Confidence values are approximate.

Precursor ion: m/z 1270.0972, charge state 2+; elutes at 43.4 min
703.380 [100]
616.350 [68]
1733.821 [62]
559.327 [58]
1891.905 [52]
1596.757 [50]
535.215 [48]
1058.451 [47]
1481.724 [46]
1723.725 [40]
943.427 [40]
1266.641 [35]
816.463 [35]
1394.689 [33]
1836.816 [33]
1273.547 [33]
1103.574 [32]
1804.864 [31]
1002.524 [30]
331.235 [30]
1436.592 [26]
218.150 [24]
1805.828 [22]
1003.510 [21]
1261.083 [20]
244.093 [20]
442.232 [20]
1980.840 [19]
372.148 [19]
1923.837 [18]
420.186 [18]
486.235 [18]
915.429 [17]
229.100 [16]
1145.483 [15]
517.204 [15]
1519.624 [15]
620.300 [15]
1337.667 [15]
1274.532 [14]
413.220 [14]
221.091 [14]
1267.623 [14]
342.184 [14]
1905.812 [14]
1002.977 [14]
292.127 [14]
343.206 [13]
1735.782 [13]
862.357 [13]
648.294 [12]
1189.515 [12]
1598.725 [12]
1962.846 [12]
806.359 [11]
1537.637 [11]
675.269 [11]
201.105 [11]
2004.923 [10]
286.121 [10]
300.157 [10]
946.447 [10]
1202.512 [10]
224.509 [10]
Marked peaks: internal PM-CO = 201.105, y2+ = 218.150, b2+ = 221.091, internal PM = 229.100, internal QD = 244.093, internal GPM = 286.121, b3+ = 292.127, internal GEI = 300.157, y3+ = 331.235, internal PML = 342.184, internal GAQD = 372.148, internal PMLA = 413.220, b4+ = 420.186, b5-H2O+ = 517.204, b5+ = 535.215, y5+ = 559.327, y6+ = 616.350, a6+ = 620.300, b6+ = 648.294, y7+ = 703.380, b8+ = 806.359, y8+ = 816.463, b17++ = 862.357, a9+ = 915.429, b9+ = 943.427, y19++ = 946.447, y10+ = 1002.524, y20++ = 1002.977, b10+ = 1058.451, y11+ = 1103.574, b11+ = 1145.483, b12+ = 1202.512, precursor-H2O++ = 1261.083, y12+ = 1266.641, b13+ = 1273.547, y13+ = 1337.667, y14+ = 1394.689, b14+ = 1436.592, y15+ = 1481.724, b15-H2O+ = 1519.624, b15+ = 1537.637, y16+ = 1596.757, b17+ = 1723.725, y17+ = 1733.821, y18+ = 1804.864, b18+ = 1836.816, y19+ = 1891.905, b19-H2O+ = 1905.812, b19+ = 1923.837, b20-H2O+ = 1962.846, b20+ = 1980.840
Putative peptide: YGAQDISAHDSGAYTGEISGPMLAK 0.99
Modified residues: none; Chemical formula: C109H167N29O39S; Calculated mass: 2538.1697 Da; Error: +4.0 ppm; Intensity explained: 88%; Cleavages seen: 20 of 24; Organism: Streptomyces peucetius; Neutral mass: 2538.180 Da

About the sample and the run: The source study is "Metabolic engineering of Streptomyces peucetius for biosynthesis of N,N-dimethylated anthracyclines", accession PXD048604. The biological source of the sample is Streptomyces peucetius subsp. caesius. The protease here was trypsin. Mass spectrometer: Q Exactive HF. Fragmentation method: HCD.